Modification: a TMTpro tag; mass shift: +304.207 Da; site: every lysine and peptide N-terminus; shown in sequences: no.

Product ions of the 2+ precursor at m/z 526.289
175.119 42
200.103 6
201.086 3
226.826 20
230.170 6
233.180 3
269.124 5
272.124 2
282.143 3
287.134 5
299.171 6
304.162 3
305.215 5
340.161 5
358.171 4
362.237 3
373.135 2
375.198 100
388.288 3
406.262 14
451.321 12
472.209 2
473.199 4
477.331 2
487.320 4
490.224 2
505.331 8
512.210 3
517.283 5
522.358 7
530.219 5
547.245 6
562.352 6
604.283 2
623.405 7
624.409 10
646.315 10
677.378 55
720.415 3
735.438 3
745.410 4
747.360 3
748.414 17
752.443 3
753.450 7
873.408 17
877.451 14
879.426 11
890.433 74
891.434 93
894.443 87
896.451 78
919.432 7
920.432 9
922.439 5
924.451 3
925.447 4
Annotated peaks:
y1	175.119
y2	304.162
y3	375.198
y4	490.224
y5	547.245
y6	646.315
b1	406.262
b2	505.331
b3	562.352
b4	677.378
b5	748.414
b6	877.451
y2-NH3	287.134
y3-NH3	358.171
y4-H2O	472.209
y4-NH3	473.199
y5-NH3	530.219
b2-H2O	487.320
a2	477.331
a5	720.415
parent-H2O^2	517.283
int(VGD)	272.124
int(GDAE)	373.135
whole tag	305.215
Peptide call: TVGDAER
Reliability: very strong
Calculated monoisotopic mass: 1050.5630 Da
Explained intensity: 39%
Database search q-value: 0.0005
Protein match: Poly A polymerase (Bd1820, Q6MM27)
Organism: Bdellovibrio bacteriovorus
Neutral mass: 1050.563 Da

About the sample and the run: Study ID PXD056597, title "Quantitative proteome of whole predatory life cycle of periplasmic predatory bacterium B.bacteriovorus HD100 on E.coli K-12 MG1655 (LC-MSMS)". The analysed material came from Bdellovibrio bacteriovorus HD100. Enzymatic digestion was performed using trypsin. For these measurements the instrument was Orbitrap Fusion Lumos.